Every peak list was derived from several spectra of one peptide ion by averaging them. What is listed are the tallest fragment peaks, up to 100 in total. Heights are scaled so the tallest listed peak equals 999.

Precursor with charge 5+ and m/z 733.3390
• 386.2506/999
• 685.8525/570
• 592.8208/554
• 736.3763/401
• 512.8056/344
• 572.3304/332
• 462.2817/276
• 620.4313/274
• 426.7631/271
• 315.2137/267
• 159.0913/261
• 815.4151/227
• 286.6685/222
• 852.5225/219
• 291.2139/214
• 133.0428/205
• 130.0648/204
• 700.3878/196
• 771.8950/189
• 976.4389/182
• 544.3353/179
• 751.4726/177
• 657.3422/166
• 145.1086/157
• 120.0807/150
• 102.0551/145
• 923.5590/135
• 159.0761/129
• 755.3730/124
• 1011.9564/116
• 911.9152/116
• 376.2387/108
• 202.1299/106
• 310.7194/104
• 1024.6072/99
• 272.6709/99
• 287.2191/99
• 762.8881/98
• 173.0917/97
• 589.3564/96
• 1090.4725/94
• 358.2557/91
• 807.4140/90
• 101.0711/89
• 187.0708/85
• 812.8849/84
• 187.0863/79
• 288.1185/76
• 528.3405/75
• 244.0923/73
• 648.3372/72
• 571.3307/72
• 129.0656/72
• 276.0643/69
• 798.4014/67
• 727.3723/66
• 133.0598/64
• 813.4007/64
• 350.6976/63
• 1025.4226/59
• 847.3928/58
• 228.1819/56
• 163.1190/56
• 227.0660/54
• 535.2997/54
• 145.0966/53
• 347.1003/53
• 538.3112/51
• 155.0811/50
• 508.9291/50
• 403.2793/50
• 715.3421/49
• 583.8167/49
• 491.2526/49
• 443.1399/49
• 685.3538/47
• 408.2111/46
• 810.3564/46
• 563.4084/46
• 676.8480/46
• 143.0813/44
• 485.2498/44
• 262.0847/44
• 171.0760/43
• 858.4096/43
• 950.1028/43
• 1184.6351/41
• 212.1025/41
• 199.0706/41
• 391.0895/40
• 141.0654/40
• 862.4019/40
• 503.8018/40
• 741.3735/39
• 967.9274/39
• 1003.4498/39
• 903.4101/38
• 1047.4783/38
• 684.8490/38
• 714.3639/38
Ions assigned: imm(Q) at 101.07, imm(E) at 102.06, imm(F) at 120.08, imm(C(cam)) at 133.04, internal-TG-H2O at 141.07, internal-AA at 143.08, internal-AT-CO at 145.10, tag ion at 145.11, internal-AT-H2O at 155.08, internal-TG at 159.08, imm(W) at 159.09, internal-AT at 173.09, internal-GE at 187.07, b1 at 202.13, internal-QD at 244.09, internal-C(+57.02)T at 262.08, internal-DC(+57.02) at 276.06, a2 at 287.22, internal-TGE at 288.12, y1 at 291.21, y3^2 at 310.72, b2 at 315.21, internal-GEC(+57.02) at 347.10, a3 at 358.26, y4^2 at 376.24, b3 at 386.25, internal-DC(+57.02)D at 391.09, y5^2 at 426.76, y6^2 at 462.28, y11^3 at 491.25, y7-H2O^2 at 503.80, y7^2 at 512.81, internal-DFK(+144.10) at 535.30, a4 at 544.34, y2 at 563.41, b4 at 572.33, y8-H2O^2 at 583.82, y8^2 at 592.82, y3 at 620.43, y9-H2O^2 at 648.34, y9^2 at 657.34, y10-H2O^2 at 676.85, y10^2 at 685.85, b5 at 700.39, y11-H2O^2 at 727.37, y11^2 at 736.38, y4 at 751.47, b10^2 at 755.37, y12-H2O^2 at 762.89, y12^2 at 771.90, y13^2 at 807.41, b11^2 at 812.88, b6 at 815.42, b12-H3PO4^2 at 847.39, y5 at 852.52, y19^3 at 858.41, b13-H3PO4^2 at 911.92, y6 at 923.56, b14-H3PO4^2 at 976.44, b15-H3PO4^2 at 1011.96, y7 at 1024.61, b14^2 at 1025.42, b16-H3PO4^2 at 1047.48, b8 at 1090.47, y8 at 1184.64
Peptide call: (+144.10)-GLAWQDC(+57.02)DFK(+144.10)DS(+79.97)EEAATGEC(+57.02)TATMGK(+144.10)K(+144.10)
Confidence in the match: 99%
Competing matches: -
Formula: C140[13C]12H241N38[15N]4O54PS3 | Theoretical neutral mass: 3661.6587 Da

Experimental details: In terms of species, the sample is from Mus musculus. Frag. method: HCD.